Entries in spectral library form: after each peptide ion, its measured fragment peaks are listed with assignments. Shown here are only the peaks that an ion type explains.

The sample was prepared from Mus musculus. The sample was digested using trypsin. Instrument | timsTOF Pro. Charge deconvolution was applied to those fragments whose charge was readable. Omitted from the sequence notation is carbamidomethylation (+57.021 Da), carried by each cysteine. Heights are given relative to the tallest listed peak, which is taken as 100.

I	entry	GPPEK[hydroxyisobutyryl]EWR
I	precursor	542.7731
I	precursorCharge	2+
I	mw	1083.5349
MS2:
361.199 <1> = y2
465.741 <3> = y6++
490.250 <6> = y3
667.329 <1> = PPEK[hydroxyisobutyryl]E internal
704.375 <4> = y4
724.354 <2> = b6
833.407 <7> = y5
930.469 <51> = y6
1009.498 <4> = y7-H2O
1027.516 <6> = y7
1084.539 <100> = precursor
Confidence in the match: fairly high, 90%